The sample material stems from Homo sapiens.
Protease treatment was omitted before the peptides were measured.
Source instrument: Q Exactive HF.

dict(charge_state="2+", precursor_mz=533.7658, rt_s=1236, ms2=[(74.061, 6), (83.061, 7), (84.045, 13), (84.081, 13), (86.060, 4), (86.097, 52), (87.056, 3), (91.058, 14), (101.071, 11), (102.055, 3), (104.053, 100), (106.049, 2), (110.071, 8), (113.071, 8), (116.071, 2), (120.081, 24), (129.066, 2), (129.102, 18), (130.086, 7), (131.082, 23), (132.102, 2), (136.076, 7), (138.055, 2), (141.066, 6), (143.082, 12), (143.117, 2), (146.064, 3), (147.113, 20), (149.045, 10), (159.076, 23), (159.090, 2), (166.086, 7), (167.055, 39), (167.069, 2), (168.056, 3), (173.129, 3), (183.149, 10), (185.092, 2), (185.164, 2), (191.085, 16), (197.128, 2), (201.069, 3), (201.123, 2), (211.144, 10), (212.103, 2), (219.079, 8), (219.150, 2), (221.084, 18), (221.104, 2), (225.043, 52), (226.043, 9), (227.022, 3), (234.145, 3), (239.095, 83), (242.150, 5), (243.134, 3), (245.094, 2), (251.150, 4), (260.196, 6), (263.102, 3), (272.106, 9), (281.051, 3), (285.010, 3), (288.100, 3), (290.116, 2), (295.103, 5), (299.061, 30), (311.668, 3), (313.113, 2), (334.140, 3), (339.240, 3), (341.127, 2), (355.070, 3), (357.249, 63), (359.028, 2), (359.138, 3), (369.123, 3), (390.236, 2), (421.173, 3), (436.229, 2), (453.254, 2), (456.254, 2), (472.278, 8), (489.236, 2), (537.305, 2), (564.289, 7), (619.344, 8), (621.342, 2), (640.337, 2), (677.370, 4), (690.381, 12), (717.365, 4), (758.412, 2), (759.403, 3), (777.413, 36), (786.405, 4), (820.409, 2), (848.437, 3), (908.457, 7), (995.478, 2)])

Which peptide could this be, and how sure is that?
ASMSAFDPLK - 0.99

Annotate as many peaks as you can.
immonium M = 104.053, y3 = 357.249, immonium L/I = 86.097, y7 = 777.413, immonium F = 120.081, a2 = 131.082, b2 = 159.076, y1 = 147.113, y1-H2O = 129.102, internal-SM-CO = 191.085, immonium K-NH3 = 84.081, y6 = 690.381, internal-PL-CO = 183.149, internal-PL = 211.144, b3-H2O = 272.106, y4 = 472.278, internal-SM = 219.079, y5 = 619.344, y8 = 908.457, y1-NH3 = 130.086, y2 = 260.196, b2-H2O = 141.066, y3-H2O = 339.240, internal-SAFD = 421.173, internal-FD = 263.102, y7-H2O = 759.403, b4-H2O = 359.138, internal-SM-H2O = 201.069, internal-AFD = 334.140, y9-H2O++ = 489.236, b3 = 290.116, y9 = 995.478

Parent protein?
Protein TFG (TFG, Q92734), residues 163 to 172.